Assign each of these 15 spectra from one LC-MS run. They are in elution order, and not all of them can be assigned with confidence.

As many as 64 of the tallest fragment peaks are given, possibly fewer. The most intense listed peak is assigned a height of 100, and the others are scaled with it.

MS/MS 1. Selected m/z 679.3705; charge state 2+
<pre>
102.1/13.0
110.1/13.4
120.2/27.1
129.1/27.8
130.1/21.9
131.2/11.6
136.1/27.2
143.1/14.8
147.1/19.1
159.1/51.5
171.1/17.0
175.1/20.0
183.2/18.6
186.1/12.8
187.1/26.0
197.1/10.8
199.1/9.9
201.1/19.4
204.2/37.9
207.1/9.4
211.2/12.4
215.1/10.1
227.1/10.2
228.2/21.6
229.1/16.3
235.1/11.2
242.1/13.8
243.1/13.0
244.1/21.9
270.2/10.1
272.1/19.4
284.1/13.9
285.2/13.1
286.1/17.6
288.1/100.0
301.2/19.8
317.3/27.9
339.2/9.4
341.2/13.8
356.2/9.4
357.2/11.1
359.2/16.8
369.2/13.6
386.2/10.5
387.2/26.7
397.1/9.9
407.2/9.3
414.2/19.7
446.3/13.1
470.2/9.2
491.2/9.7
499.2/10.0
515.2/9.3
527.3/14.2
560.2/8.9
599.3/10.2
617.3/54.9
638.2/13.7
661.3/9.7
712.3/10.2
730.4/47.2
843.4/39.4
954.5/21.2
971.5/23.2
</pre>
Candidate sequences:
- TGEVQLLGNQ(deam)IGK, strong, 85%
- TGEVQLLGN(deam)QIGK, very weak, 10%
Too few site-determining ions to place the modification firmly.
Fragment assignments, taking the likeliest candidate:
147.1  y1
204.2  y2
317.3  y3
446.3  y4
560.2  y5
617.3  y6
730.4  y7
843.4  y8
971.5  y9
159.1  b2
288.1  b3
387.2  b4
515.2  b5
129.1  y1-H2O
187.1  y2-NH3
270.2  b3-H2O
369.2  b4-H2O
359.2  a4

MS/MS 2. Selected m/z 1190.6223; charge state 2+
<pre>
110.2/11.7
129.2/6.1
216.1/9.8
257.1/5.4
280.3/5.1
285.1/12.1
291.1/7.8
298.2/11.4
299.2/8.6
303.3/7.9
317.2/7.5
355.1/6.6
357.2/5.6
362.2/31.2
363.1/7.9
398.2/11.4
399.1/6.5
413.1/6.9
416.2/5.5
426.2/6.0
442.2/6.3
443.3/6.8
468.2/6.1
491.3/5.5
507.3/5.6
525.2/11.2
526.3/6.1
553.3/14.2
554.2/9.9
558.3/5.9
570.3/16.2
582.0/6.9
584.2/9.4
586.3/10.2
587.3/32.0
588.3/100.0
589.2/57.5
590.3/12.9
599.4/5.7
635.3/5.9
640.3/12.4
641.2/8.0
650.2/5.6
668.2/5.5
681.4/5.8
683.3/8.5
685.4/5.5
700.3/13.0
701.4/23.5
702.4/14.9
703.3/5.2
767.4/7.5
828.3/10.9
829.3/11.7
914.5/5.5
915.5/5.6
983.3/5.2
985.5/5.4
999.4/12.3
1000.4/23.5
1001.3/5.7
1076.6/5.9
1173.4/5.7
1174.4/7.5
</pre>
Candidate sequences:
- SQTVHFQGNPVTVANVIPQ(deam)AGSK, very strong, 98%
Fragment assignments:
291.1  y3
362.2  y4
491.3  y5
588.3  y6
701.4  y7
914.5  y9
985.5  y10
216.1  b2
317.2  b3
416.2  b4
553.3  b5
700.3  b6
828.3  b7
999.4  b9
570.3  y6-H2O
398.2  b4-H2O
683.3  b6-NH3
525.2  a5
110.2  Imm-H
363.1  y4 iso1

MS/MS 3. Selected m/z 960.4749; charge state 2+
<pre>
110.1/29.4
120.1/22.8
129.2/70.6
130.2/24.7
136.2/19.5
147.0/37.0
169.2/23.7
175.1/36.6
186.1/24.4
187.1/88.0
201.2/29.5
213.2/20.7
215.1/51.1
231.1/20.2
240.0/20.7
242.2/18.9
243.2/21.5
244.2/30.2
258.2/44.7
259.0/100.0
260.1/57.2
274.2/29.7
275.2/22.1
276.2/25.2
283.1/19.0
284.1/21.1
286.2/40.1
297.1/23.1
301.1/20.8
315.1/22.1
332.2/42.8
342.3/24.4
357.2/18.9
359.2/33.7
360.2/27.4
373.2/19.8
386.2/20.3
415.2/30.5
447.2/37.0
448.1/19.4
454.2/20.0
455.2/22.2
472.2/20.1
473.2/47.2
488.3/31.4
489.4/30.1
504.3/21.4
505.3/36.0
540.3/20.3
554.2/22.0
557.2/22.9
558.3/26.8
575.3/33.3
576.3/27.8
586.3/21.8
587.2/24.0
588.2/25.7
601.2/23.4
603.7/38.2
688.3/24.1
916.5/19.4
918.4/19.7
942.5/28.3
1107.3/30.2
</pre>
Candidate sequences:
- TLAEGQNVEFE(me)IQDGQK, moderate, 65%
- TLAEGQNVE(me)FEIQDGQK, very weak, 25%
Too few site-determining ions to place the modification firmly.
Fragment assignments, taking the likeliest candidate:
147.0  y1
275.2  y2
332.2  y3
447.2  y4
575.3  y5
688.3  y6
554.2  y9++
603.7  y10++
215.1  b2
286.2  b3
415.2  b4
472.2  b5
942.5  b9
129.2  y1-H2O
315.1  y3-NH3
557.2  y5-H2O
558.3  y5-NH3
454.2  b5-H2O
187.1  a2
258.2  a3
120.1  Imm-F

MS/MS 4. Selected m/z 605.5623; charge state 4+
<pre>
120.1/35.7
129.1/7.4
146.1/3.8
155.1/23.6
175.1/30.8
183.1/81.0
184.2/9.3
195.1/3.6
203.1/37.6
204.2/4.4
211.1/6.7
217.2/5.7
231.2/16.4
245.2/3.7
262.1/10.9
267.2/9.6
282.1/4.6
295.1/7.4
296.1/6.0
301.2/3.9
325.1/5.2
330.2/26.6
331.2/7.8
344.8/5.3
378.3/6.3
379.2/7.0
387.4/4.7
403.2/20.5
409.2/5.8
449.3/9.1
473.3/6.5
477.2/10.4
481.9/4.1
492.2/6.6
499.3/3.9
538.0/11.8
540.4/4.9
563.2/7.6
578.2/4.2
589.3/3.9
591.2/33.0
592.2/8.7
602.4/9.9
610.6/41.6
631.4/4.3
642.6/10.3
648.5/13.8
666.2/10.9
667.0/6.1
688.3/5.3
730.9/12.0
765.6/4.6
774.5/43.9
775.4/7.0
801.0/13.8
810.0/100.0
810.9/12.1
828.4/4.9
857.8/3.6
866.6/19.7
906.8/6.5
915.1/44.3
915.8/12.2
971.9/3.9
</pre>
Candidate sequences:
- (+26)-VGFFNPIASEKEEGTRLDLDR, strong, 85%
Fragment assignments:
175.1  y1
403.2  y3
631.4  y5
473.3  y8++
538.0  y9++
602.4  y10++
666.2  y11++
730.9  y12++
774.5  y13++
810.0  y14++
866.6  y15++
915.1  y16++
610.6  y16+++
971.9  y17++
648.5  y17+++
183.1  b2
330.2  b3
477.2  b4
591.2  b5
688.3  b6
801.0  y14-H2O++
155.1  a2
449.3  a4
563.2  a5
120.1  Imm-F
592.2  b5 iso1

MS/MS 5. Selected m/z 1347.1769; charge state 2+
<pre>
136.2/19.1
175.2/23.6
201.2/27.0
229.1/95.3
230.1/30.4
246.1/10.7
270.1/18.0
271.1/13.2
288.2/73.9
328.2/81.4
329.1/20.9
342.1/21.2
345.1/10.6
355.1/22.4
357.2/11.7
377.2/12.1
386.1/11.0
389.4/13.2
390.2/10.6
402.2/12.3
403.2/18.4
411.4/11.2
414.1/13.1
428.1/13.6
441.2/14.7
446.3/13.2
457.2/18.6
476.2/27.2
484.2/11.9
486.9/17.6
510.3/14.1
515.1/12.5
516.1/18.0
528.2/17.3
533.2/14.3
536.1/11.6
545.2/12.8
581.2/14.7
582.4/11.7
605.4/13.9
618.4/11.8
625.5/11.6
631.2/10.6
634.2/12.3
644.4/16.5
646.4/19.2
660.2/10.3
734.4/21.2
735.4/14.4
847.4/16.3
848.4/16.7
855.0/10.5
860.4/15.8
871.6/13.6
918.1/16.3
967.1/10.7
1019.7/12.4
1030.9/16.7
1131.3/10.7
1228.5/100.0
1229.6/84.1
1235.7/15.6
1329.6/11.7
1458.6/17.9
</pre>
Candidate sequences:
- VEVLSSGADDYVTKPFHIEEVMAR selected as M+1, very strong, 99%
Fragment assignments:
175.2  y1
246.1  y2
377.2  y3
476.2  y4
605.4  y5
734.4  y6
847.4  y7
1131.3  y9
1228.5  y10
860.4  y14++
918.1  y15++
229.1  b2
328.2  b3
441.2  b4
528.2  b5
1235.7  b12
510.3  b5-H2O
201.2  a2
644.4  a7
136.2  Imm-Y
1229.6  y10 iso1

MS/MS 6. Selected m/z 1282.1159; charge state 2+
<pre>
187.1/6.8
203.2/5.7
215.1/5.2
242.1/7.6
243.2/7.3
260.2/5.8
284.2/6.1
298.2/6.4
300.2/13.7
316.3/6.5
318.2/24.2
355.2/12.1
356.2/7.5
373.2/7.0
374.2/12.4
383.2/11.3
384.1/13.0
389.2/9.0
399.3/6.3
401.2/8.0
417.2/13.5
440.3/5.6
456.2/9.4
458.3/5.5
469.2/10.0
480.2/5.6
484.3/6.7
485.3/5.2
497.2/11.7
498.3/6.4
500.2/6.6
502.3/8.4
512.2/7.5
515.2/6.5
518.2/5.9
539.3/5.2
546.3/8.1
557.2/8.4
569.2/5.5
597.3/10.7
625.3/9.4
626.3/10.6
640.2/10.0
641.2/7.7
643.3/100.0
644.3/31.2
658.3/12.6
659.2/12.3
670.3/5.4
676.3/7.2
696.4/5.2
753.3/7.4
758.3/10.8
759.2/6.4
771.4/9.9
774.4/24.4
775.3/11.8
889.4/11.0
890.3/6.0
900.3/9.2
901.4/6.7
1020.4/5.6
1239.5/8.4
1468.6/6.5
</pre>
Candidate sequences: unknown

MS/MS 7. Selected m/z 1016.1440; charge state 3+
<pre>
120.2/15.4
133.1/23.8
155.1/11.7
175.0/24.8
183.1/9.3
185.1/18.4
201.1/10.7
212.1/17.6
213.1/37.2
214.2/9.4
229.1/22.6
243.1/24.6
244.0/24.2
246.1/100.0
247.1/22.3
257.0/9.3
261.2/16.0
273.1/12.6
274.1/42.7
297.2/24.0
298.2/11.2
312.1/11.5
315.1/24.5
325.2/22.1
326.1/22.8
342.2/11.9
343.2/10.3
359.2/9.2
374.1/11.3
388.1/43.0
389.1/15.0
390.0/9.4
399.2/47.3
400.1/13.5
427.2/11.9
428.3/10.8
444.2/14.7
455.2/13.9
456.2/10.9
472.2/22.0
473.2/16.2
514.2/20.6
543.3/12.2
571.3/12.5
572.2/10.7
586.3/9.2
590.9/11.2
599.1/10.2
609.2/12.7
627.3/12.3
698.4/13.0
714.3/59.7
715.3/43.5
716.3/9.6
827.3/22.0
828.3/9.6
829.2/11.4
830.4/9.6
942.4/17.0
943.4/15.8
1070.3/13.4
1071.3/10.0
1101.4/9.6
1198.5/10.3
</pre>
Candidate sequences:
- C(cam)LNPGGIFVAQN(deam)GVC(cam)FLQQDEALDSHR, moderate, 75%
- C(cam)LNPGGIFVAQ(deam)NGVC(cam)FLQQDEALDSHR, very weak, 10%
Too few site-determining ions to place the modification firmly.
Fragment assignments, taking the likeliest candidate:
175.0  y1
312.1  y2
399.2  y3
514.2  y4
627.3  y5
698.4  y6
827.3  y7
942.4  y8
1070.3  y9
1198.5  y10
274.1  b2
388.1  b3
599.1  b6
609.2  y5-H2O
133.1  a1
246.1  a2
120.2  Imm-F
389.1  b3 iso1
400.1  y3 iso1
828.3  y7 iso1
1071.3  y9 iso1

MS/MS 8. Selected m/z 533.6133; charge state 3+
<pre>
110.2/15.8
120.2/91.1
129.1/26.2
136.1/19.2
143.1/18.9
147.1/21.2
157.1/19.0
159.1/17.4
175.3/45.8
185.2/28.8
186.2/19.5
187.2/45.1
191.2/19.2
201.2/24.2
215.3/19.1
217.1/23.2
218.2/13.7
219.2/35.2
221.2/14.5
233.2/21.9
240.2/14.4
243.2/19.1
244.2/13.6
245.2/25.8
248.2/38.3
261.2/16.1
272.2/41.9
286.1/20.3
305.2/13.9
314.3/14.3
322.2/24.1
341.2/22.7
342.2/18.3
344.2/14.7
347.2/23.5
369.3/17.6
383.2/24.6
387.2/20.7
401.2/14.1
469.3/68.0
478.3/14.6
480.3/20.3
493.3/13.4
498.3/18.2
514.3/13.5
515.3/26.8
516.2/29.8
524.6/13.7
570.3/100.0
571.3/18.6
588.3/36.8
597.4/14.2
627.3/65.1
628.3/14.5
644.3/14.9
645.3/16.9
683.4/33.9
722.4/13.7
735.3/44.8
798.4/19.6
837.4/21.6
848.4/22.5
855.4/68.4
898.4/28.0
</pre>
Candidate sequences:
- IATDPFVGN(deam)LTFFR, strong, 90%
Fragment assignments:
175.3  y1
322.2  y2
469.3  y3
570.3  y4
683.4  y5
798.4  y6
855.4  y7
185.2  b2
286.1  b3
498.3  b5
645.3  b6
515.3  b10++
305.2  y2-NH3
383.2  b4-H2O
480.3  b5-H2O
627.3  b6-H2O
157.1  a2 or y1-H2O
401.2  b4 or b8++
120.2  Imm-F
571.3  y4 iso1
628.3  b6-H2O iso1

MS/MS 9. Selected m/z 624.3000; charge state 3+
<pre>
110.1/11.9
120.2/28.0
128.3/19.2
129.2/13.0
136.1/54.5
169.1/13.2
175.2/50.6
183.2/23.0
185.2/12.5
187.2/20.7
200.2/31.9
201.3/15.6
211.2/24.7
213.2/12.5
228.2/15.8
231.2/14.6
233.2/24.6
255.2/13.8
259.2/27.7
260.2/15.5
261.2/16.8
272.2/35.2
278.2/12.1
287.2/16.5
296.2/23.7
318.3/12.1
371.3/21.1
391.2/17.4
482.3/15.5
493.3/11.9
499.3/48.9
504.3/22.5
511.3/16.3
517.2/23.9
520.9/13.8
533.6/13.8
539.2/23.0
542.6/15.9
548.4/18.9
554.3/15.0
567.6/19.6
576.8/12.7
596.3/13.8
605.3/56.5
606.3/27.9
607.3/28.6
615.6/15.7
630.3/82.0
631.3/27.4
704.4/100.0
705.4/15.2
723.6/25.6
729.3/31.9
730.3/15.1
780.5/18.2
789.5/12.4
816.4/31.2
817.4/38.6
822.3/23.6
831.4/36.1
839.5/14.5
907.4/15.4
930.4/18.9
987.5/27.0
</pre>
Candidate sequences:
- (+26)-LM(ox)TEFNYNSVMQVPR, strong, 85%
Fragment assignments:
175.2  y1
272.2  y2
371.3  y3
499.3  y4
630.3  y5
729.3  y6
816.4  y7
930.4  y8
287.2  b2
517.2  b4
259.2  a2 or b4++
120.2  Imm-F
136.1  Imm-Y
631.3  y5 iso1
730.3  y6 iso1

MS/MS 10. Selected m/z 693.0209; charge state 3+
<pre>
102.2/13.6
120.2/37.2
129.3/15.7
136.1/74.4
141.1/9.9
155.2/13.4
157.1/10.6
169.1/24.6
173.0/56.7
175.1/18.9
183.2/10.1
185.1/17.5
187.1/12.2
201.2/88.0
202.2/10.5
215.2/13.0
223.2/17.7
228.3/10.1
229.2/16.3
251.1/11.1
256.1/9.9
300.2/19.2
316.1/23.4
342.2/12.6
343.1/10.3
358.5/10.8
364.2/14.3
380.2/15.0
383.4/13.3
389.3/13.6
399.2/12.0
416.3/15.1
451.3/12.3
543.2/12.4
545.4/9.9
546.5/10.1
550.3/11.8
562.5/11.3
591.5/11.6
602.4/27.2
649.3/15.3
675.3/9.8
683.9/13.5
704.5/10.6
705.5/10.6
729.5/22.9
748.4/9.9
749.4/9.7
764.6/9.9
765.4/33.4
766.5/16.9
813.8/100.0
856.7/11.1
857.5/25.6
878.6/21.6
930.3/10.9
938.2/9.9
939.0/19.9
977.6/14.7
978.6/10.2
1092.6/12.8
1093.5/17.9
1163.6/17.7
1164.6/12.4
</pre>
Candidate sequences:
- AEYSPAFFGEVLYGELRK selected as M+1, very strong, 99%
Fragment assignments:
416.3  y3
545.4  y4
602.4  y5
765.4  y6
878.6  y7
977.6  y8
1163.6  y10
729.5  y12++
813.8  y14++
201.2  b2
364.2  b3
451.3  b4
550.3  b10++
173.0  a2
748.4  b7-H2O or y6-NH3
120.2  Imm-F
136.1  Imm-Y
978.6  y8 iso1
1164.6  y10 iso1

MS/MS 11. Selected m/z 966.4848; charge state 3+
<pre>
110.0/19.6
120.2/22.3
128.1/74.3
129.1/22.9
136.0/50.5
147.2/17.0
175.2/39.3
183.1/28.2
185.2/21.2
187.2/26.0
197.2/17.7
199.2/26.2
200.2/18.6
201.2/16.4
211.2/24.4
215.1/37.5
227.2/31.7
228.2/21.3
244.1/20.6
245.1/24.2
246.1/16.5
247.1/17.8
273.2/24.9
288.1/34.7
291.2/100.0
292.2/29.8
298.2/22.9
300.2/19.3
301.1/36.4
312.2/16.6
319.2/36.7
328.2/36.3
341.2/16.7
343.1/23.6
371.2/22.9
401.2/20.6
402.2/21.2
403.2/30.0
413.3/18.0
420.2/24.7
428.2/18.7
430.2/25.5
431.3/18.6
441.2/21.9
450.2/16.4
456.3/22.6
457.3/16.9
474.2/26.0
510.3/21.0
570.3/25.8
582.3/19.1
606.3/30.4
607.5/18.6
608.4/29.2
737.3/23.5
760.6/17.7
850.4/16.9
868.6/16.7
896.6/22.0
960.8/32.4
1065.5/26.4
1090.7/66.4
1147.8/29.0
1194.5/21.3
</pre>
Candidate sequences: unassigned

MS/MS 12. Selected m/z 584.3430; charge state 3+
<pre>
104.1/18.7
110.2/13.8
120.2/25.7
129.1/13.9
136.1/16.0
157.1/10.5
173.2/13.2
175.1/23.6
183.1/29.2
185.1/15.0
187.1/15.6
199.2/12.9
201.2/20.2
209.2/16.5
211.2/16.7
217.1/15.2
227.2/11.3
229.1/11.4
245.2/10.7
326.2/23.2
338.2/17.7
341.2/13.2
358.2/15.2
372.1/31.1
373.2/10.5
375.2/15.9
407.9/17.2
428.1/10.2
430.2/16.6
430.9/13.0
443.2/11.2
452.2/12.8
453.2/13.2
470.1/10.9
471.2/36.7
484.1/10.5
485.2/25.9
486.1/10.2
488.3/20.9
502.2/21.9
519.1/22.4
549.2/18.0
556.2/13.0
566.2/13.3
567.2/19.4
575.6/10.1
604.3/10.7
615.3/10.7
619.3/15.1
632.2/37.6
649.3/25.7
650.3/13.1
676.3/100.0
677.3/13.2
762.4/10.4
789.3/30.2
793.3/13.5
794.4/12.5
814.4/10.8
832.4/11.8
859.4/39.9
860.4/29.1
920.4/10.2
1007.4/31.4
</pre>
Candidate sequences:
- Q(deam)PQDPLLVPLFTLIR, moderate, 65%
- QPQ(deam)DPLLVPLFTLIR, very weak, 30%
Too few site-determining ions to place the modification firmly.
Fragment assignments, taking the likeliest candidate:
175.1  y1
201.2  y3++
502.2  y4
649.3  y5
762.4  y6
859.4  y7
430.2  y7++
227.2  b2
470.1  b4
567.2  b5
793.3  b7
676.3  b12++
789.3  b14++
157.1  y1-H2O
485.2  y4-NH3
549.2  b5-H2O
632.2  y5-NH3 or y11-H2O++
486.1  y4-NH3 iso1
650.3  y5 iso1

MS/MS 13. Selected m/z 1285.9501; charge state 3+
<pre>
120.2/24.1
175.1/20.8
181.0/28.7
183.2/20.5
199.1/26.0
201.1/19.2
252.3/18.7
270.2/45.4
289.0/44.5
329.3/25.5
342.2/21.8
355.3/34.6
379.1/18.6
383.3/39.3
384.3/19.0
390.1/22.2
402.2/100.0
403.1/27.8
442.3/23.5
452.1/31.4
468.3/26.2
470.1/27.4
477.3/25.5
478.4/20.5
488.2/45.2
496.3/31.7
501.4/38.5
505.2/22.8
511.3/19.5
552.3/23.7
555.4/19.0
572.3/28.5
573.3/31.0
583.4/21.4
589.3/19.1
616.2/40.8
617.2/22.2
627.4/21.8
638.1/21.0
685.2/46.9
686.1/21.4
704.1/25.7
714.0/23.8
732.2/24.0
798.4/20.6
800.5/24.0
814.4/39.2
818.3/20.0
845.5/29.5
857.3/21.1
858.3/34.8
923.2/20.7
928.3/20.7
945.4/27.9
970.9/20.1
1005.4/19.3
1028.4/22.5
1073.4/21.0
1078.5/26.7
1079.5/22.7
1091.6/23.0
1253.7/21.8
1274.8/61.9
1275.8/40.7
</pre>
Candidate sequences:
- ENGGMQSELM(ox)NQSGLPTALLSFDGSPVYDDLAVLNR selected as M+1, weak, 45%
- ENGGM(ox)QSELMNQSGLPTALLSFDGSPVYDDLAVLNR selected as M+1, weak, 40%
Too few site-determining ions to place the modification firmly.
Fragment assignments, taking the likeliest candidate:
175.1  y1
289.0  y2
402.2  y3
501.4  y4
572.3  y5
685.2  y6
800.5  y7
1078.5  y9
1274.8  y11
704.1  b7
928.3  b9-H2O
589.3  y10++ or a6
120.2  Imm-F
403.1  y3 iso1
686.1  y6 iso1
1079.5  y9 iso1
1275.8  y11 iso1

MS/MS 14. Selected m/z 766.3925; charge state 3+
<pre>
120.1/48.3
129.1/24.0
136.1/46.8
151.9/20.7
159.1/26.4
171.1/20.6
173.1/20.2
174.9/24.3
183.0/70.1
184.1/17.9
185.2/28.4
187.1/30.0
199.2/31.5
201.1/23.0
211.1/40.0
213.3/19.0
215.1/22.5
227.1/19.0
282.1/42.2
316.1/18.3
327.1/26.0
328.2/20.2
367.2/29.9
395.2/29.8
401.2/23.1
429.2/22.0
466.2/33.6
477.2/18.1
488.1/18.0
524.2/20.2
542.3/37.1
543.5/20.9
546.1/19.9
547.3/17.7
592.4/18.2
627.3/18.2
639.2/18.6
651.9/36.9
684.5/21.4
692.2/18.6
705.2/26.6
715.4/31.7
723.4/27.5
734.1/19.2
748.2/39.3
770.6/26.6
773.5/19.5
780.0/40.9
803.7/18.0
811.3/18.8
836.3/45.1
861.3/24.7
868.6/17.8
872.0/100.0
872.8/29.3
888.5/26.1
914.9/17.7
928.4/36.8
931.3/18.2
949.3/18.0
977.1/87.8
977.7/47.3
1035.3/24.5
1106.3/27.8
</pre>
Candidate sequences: no peptide assigned

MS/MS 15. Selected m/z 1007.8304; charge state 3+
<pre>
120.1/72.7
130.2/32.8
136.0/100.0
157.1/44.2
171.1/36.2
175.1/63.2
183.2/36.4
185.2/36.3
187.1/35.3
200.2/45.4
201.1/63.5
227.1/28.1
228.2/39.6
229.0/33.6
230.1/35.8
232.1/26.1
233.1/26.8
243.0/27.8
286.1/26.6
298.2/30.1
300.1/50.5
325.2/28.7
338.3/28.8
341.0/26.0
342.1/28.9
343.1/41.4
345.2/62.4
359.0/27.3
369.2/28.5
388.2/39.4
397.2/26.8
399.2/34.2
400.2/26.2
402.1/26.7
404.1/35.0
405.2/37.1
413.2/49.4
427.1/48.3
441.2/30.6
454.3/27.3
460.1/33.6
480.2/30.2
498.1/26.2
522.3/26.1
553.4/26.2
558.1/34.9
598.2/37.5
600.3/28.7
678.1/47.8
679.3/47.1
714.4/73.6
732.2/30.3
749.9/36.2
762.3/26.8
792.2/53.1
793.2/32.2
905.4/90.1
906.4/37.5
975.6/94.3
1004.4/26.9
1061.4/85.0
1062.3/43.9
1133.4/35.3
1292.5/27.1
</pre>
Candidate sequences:
- MPALMAGHSLGEYSALVC(cam)AGVINFADAVR selected as M+1, weak, 50%
- MPALMAGHSLGEYSALVC(cam)AGVIN(deam)FADAVR, very weak, 20%
The extra dalton could be deamidation or an isotope peak.
Fragment assignments, taking the likeliest candidate:
175.1  y1
345.2  y3
460.1  y4
678.1  y6
792.2  y7
905.4  y8
1004.4  y9
1061.4  y10
1292.5  y12
300.1  b3
413.2  b4
405.2  b8++
598.2  b12++
157.1  y1-H2O
201.1  a2
120.1  Imm-F
136.0  Imm-Y
793.2  y7 iso1
906.4  y8 iso1
1062.3  y10 iso1

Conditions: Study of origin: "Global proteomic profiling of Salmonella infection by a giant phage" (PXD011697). Derived from Salmonella phage SPN3US. Sample conditions: material: cells; medium: M9CA medium with glucose. Peptides were generated by digestion with trypsin. The peptides were measured on Orbitrap Fusion Lumos. Fragment m/z values are accurate only to about 0.5.